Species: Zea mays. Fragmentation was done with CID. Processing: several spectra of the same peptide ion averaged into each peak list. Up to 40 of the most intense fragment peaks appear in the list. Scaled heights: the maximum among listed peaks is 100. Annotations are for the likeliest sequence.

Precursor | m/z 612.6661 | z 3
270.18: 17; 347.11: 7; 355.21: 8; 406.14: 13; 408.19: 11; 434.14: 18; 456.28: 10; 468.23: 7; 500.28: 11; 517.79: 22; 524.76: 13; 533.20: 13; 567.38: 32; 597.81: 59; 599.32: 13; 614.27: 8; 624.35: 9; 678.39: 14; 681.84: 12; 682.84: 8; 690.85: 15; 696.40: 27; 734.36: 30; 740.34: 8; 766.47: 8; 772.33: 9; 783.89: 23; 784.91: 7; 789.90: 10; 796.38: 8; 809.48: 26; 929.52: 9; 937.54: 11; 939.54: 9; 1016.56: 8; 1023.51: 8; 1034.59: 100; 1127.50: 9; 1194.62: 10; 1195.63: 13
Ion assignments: y3 (355.21), y6 (696.40), y7 (809.48), y8 (937.54), y9 (1034.59), y9++ (517.79), y10 (1194.62), y10++ (597.81), y11++ (690.85), y12++ (734.36), y13++ (783.89), b3 (270.18), b5 (456.28), y6-H2O (678.39), y9-H2O (1016.56), y11-H2O++ (681.84), b6-H2O (624.35), int(SWC[Carbamidomethyl]) (434.14), int(PQLE) (468.23), int(VSWC[Carbamidomethyl]) (533.20), y10 13C (1195.63)
Proposed peptides:
1. GLVVSWC[Carbamidomethyl]PQLEVLAHK (near certain)
Modifications: carbamidomethylation on C7
Calculated monoisotopic mass: 1834.9764 Da
Cleavages seen: 9 of 15